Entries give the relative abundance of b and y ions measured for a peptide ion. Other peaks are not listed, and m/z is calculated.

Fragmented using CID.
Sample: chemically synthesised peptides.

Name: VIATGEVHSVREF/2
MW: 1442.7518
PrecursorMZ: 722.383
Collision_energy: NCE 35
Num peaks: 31
213.160 2 b2+
284.197 3 b3+
295.129 2 y2+
385.245 4 b4+
387.698 6 y6++
437.233 1 y7++
442.266 5 b5+
451.230 24 y3+
497.272 3 b10++
501.754 3 y8++
530.265 7 y9++
550.298 13 y4+
571.309 11 b6+
575.322 34 b11++
580.788 40 y10++
616.307 100 y11++
637.330 53 y5+
639.844 92 b12++
670.377 8 b7+
672.849 12 y12++
774.389 56 y6+
807.436 25 b8+
873.458 36 y7+
894.468 10 b9+
993.536 15 b10+
1002.500 14 y8+
1059.522 25 y9+
1149.637 6 b11+
1160.569 12 y10+
1231.607 26 y11+
1278.680 3 b12+

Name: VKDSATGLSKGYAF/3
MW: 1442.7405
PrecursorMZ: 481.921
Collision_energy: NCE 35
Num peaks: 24
166.086 20 y1+
237.123 7 y2+
301.661 2 b6++
330.172 2 b7++
336.671 3 y6++
386.714 8 b8++
393.213 5 y7++
421.724 7 y8++
430.230 5 b4+
457.208 4 y4+
472.248 4 y9++
494.277 7 b10++
501.267 2 b5+
507.766 2 y10++
585.303 6 y5+
602.314 6 b6+
604.320 16 b12++
639.838 100 b13++
659.336 4 b7+
672.335 27 y6+
672.843 12 y13++
772.420 2 b8+
785.419 2 y7+
842.441 3 y8+

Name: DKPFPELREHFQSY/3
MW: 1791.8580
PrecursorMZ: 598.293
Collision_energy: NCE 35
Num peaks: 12
244.129 2 b2+
269.113 3 y2+
540.267 9 y8++
544.240 2 y4+
625.320 4 b10++
653.315 5 y10++
698.854 4 b11++
714.346 3 b6+
726.849 1 y11++
762.883 13 b12++
775.375 100 y12++
806.399 3 b13++

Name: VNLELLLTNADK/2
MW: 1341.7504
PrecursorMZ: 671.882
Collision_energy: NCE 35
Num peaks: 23
214.119 14 b2+
262.140 13 y2+
327.203 12 b3+
333.177 9 y3+
444.263 2 y8++
447.220 62 y4+
456.245 20 b4+
548.267 100 y5+
565.327 6 y10++
569.329 39 b5+
622.348 5 y11++
661.352 84 y6+
682.413 29 b6+
774.436 77 y7+
795.497 57 b7+
887.520 52 y8+
896.545 27 b8+
1010.588 6 b9+
1016.562 47 y9+
1081.625 19 b10+
1129.646 58 y10+
1196.652 9 b11+
1243.689 2 y11+

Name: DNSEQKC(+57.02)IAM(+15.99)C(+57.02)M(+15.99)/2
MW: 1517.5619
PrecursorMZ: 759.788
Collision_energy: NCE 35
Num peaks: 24
230.077 1 b2+
317.109 1 b3+
326.084 51 y2+
446.152 5 b4+
473.119 60 y3+
537.216 2 y8++
544.156 79 y4+
574.210 13 b5+
597.250 4 b10++
601.737 5 y9++
645.253 23 y10++
657.240 13 y5+
677.265 9 b11++
702.305 20 b6+
817.271 32 y6+
862.336 12 b7+
945.366 26 y7+
975.420 100 b8+
1046.457 70 b9+
1073.425 16 y8+
1193.493 52 b10+
1202.467 4 y9+
1289.499 2 y10+
1353.523 10 b11+

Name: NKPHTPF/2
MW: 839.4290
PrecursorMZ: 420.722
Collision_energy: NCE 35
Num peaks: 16
166.086 20 y1+
239.132 13 b4++
243.145 14 b2+
263.139 100 y2+
289.656 11 b5++
299.653 2 y5++
338.182 24 b6++
340.198 5 b3+
363.700 14 y6++
364.187 22 y3+
477.257 13 b4+
501.246 1 y4+
578.305 61 b5+
598.298 64 y5+
675.357 7 b6+
726.393 7 y6+

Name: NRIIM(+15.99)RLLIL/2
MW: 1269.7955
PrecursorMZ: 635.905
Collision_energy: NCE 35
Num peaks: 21
245.186 4 y2+
271.151 7 b2+
322.681 1 b5++
358.270 5 y3+
384.235 3 b3+
387.749 3 y6++
400.732 13 b6++
457.274 4 b7++
471.354 3 y4+
497.319 2 b4+
500.833 2 y8++
513.816 24 b8++
570.358 52 b9++
578.884 53 y9++
627.455 100 y5+
774.491 2 y6+
887.575 7 y7+
913.540 4 b7+
1000.659 6 y8+
1026.624 1 b8+
1139.708 1 b9+

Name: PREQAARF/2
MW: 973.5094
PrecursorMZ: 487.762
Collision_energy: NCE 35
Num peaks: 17
166.086 9 y1+
254.161 19 b2+
291.653 4 b5++
322.187 4 y2+
327.172 3 b6++
361.185 2 y6++
383.204 13 b3+
393.224 6 y3+
405.222 100 b7++
439.236 12 y7++
464.262 11 y4+
511.262 6 b4+
582.299 12 b5+
592.320 18 y5+
653.337 25 b6+
721.363 34 y6+
809.438 3 b7+

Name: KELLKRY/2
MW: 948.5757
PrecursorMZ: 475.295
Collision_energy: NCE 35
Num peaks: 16
182.081 4 y1+
242.660 1 b4++
258.145 9 b2+
290.184 1 y4++
338.182 14 y2+
346.726 8 y5++
371.229 10 b3+
384.758 47 b6++
411.248 41 y6++
466.277 49 y3+
484.313 6 b4+
579.361 34 y4+
612.408 5 b5+
692.445 100 y5+
768.509 2 b6+
821.488 79 y6+

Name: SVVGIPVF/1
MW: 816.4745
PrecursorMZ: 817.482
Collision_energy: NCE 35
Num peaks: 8
265.155 4 y2+
343.198 9 b4+
362.207 100 y3+
456.282 61 b5+
532.313 10 y5+
553.334 4 b6+
631.381 8 y6+
652.403 16 b7+

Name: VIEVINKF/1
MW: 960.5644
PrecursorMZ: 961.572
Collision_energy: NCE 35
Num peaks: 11
294.181 1 y2+
342.202 48 b3+
408.224 21 y3+
441.271 100 b4+
521.308 29 y4+
554.355 61 b5+
620.377 25 y5+
668.398 40 b6+
749.419 15 y6+
796.493 57 b7+
862.503 1 y7+

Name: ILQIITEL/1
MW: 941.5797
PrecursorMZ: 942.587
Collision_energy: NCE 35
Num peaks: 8
355.234 15 b3+
468.318 23 b4+
581.402 37 b5+
588.360 4 y5+
682.450 22 b6+
716.419 5 y6+
811.492 100 b7+
829.503 1 y7+

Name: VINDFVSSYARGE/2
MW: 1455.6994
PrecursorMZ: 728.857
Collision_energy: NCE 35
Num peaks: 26
213.160 2 b2+
327.203 4 b3+
361.183 13 y3+
432.220 22 y4+
442.230 8 b4+
508.246 1 y9++
565.759 4 y10++
589.298 22 b5+
595.283 25 y5+
622.781 16 y11++
626.820 24 b11++
655.330 18 b12++
679.323 6 y12++
682.315 29 y6+
688.366 31 b6+
769.348 100 y7+
775.398 8 b7+
862.430 6 b8+
868.416 51 y8+
1015.484 16 y9+
1025.494 9 b9+
1096.531 8 b10+
1130.511 9 y10+
1244.554 23 y11+
1252.632 8 b11+
1309.654 2 b12+

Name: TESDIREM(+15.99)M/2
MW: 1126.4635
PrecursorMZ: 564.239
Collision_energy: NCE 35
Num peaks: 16
231.098 37 b2+
297.094 4 y2+
318.130 4 b3+
426.136 4 y3+
433.157 10 b4+
449.194 7 y7++
489.713 25 b8++
513.715 2 y8++
546.241 33 b5+
582.237 27 y4+
695.321 18 y5+
702.342 10 b6+
810.348 12 y6+
831.384 7 b7+
897.380 100 y7+
978.420 5 b8+